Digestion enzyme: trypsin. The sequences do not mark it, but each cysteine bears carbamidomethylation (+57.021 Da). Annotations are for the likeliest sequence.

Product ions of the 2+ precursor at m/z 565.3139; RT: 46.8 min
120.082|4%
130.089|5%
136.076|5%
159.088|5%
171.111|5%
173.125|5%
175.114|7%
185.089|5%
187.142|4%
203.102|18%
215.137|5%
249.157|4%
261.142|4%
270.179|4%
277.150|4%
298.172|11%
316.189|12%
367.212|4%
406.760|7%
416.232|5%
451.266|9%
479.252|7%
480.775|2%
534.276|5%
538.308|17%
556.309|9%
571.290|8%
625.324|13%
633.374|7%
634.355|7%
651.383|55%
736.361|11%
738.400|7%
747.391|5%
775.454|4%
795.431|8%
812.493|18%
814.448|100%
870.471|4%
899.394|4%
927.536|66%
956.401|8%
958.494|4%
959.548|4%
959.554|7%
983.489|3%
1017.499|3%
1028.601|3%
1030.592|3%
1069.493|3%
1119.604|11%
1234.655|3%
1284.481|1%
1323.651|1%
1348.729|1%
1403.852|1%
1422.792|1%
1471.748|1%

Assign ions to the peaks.
451.266 y3+; 538.308 y4+; 651.383 y5+; 814.448 y6+; 927.536 y7+; 203.102 b2+; 316.189 b3+; 479.252 b4+; 261.142 y4-NH3++; 633.374 y5-H2O+; 634.355 y5-NH3+; 185.089 b2-H2O+; 298.172 b3-H2O+; 556.309 prec-H2O++; 136.076 immonium Y

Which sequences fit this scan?
TTIYLSYLR
Assignment confidence: confident, 99%
Competing matches: none found